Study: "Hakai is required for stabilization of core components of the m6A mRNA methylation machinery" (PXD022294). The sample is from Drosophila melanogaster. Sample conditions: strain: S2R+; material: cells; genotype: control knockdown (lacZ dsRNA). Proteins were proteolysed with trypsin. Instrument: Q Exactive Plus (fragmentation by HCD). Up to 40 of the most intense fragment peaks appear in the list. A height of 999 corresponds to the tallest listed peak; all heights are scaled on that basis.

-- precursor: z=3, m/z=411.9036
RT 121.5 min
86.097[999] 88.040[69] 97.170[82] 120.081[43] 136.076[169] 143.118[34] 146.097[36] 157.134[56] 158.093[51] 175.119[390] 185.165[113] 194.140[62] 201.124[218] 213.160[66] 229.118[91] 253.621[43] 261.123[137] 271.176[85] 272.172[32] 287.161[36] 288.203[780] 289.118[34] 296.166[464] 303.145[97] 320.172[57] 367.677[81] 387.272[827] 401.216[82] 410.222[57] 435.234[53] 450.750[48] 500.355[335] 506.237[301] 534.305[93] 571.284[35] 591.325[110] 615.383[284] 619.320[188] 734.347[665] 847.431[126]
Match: YREGLDLVLR
Conf.: almost certain
Runners-up: nothing close
Modified residues: none | Chemical formula: C55H92N16O16 | Error: +1.0 ppm | Cleavages seen: 7 of 9 | Source protein: ABC-type glutathione-S-conjugate transporter (MRP, Q7KTC0) | Taxon: Drosophila melanogaster | Observed mass: 1232.689 Da | Stretches of unproven order: Y1-R2, E3-G4
Fragment ions:
  175.119 y1
  288.203 y2
  387.272 y3
  194.140 y3++
  500.355 y4
  615.383 y5
  320.172 b2
  506.237 b4
  253.621 b4++
  619.320 b5
  734.347 b6
  367.677 b6++
  847.431 b7
  158.093 y1-NH3
  271.176 y2-NH3
  303.145 b2-NH3
  591.325 a5
  185.165 internal LV-CO
  201.124 internal LD-CO
  213.160 internal LV
  229.118 internal LD
  86.097 imm L/I
  88.040 imm D
  136.076 imm Y